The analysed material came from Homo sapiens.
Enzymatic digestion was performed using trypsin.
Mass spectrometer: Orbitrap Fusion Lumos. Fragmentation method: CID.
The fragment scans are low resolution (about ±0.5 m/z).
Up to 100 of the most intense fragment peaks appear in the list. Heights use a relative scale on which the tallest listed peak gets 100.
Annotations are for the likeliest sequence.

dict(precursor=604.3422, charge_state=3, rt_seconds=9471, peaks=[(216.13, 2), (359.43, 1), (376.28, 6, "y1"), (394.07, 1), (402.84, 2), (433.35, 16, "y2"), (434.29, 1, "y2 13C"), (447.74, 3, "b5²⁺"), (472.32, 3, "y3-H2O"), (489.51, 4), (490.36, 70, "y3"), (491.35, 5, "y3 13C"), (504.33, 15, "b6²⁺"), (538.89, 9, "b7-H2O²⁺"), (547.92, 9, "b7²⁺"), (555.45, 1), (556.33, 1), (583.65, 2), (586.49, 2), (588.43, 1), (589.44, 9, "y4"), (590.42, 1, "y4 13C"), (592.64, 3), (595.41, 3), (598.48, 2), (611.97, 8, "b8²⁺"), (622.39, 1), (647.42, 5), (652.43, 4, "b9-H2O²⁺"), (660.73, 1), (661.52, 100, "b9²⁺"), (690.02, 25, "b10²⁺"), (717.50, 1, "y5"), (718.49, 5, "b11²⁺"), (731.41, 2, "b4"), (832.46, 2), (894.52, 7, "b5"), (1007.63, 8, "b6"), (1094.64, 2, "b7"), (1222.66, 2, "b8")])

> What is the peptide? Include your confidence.
(tmt)-WTVDYLSQVGGK(tmt) - very high

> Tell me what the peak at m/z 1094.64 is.
m/z: 1094.64 | Ion: b7 | Description: the first 7 residues (WTVDYLS), charge 1+

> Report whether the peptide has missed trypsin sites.
None were missed.

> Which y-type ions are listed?
y1, y2, y3, y4 and y5.

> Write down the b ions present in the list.
b4, b5, b6, b7, b8, b9, b10 and b11.